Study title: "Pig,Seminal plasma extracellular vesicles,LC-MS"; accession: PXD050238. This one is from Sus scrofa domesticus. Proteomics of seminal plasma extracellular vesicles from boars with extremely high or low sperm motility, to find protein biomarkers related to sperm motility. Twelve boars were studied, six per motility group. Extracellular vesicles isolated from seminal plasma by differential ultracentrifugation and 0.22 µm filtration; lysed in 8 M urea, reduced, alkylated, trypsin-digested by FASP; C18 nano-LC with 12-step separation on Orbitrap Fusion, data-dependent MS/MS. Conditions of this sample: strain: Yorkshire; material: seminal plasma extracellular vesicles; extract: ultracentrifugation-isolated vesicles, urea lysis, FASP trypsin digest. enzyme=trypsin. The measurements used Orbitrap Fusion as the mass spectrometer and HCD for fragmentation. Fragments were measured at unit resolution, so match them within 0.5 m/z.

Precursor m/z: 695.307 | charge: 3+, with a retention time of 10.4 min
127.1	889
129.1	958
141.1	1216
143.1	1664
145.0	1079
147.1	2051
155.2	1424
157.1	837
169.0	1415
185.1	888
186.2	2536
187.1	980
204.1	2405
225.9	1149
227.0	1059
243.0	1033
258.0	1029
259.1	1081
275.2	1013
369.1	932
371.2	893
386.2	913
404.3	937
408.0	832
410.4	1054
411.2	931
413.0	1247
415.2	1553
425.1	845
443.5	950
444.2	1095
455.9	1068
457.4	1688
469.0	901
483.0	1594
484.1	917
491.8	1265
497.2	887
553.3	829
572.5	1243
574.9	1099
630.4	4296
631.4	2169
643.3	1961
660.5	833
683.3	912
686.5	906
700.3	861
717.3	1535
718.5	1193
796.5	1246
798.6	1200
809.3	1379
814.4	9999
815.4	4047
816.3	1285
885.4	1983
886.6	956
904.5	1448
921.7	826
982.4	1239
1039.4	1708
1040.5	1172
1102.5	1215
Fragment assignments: 129.1 -> y_1-H2O, 143.1 -> b_2, 147.1 -> y_1, 275.2 -> y_2, 386.2 -> y_3-H2O, 404.3 -> y_3, 443.5 -> b_10++ or y_8++, 491.8 -> y_9++, 497.2 -> b_6-H2O, 630.4 -> y_5, 631.4 -> y_5 isotope, 643.3 -> b_7, 683.3 -> b_8-NH3, 700.3 -> b_8 or y_6-NH3, 717.3 -> y_6, 814.4 -> y_7, 815.4 -> y_7 isotope, 885.4 -> y_8 or b_10, 982.4 -> y_9, 1039.4 -> y_10, 1040.5 -> y_10 isotope, 1102.5 -> b_12
Sequence: AAEEGGQGQGC[+57.0215]GPAPSPEEQK
Estimated confidence: high, 99%
Other candidates: none
Modifications: carbamidomethylation on C11 | Elemental formula: C83H130N26O35S | Calculated mass: 2082.8913 Da | Explained intensity: 47% | Measured neutral mass: 2082.899 Da | Order taken from the database: E3-Q7, G8-C11, P13-A14, P17-E18